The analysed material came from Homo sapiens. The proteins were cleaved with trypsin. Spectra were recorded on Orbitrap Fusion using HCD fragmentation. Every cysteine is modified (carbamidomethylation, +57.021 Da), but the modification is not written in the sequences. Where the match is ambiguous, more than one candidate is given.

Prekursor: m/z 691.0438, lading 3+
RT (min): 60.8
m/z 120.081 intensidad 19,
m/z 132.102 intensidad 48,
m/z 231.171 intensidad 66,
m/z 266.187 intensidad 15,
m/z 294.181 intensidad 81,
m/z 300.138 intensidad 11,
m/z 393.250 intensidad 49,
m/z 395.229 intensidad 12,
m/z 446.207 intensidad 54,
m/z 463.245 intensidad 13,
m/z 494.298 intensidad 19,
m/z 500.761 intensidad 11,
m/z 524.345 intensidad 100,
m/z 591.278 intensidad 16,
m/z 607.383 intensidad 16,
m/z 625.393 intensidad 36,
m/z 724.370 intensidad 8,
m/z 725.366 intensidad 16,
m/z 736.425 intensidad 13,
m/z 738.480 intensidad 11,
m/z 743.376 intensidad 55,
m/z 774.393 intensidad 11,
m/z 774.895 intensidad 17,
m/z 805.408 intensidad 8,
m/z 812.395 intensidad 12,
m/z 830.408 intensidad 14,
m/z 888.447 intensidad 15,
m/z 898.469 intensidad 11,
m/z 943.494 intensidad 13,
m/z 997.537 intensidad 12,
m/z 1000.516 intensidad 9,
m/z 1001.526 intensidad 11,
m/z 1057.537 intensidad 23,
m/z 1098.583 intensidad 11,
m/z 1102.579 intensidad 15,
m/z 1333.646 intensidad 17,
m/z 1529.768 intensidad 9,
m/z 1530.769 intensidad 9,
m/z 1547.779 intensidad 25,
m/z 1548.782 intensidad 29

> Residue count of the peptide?
The peptide has 20 residues.

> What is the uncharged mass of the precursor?
M = (m/z − 1.00728) × 3 = 2070.110 Da.

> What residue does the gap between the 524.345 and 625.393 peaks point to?
The separation is 101.048, consistent with threonine (T) at residue mass 101.048.

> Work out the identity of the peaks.
y1 +L = 132.10, y2 +V = 231.17, y5 +PPV = 524.35, y6 +T = 625.39, y7 +I = 738.48, b4 = 446.21, b7 +PTV = 743.38, b8 +S = 830.41, b9 +L = 943.49, b10 +G = 1000.52, b11 +G = 1057.54, b13 +FE = 1333.65, b15 +IT = 1547.78, y6-H2O = 607.38, b3-H2O = 300.14, b7-H2O = 725.37, b8-H2O = 812.40, b15-H2O = 1529.77, internal-PPV = 294.18, internal-PPVV = 393.25, internal-TPPV = 395.23, immonium F = 120.08, b10 iso1 = 1001.53, b15-H2O iso1 = 1530.77, b15 iso1 = 1548.78

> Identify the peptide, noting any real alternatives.
  MSVQPTVSLGGFEITPPVVL (prob. 0.99)

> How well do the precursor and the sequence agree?
The theoretical m/z is 691.0430, which gives an error of +1.2 ppm.

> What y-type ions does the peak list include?
y1, y2, y5, y6 and y7.

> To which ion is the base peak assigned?
For m/z 524.345, the assignment is y5: the last 5 residues (PPVVL), charge 1+.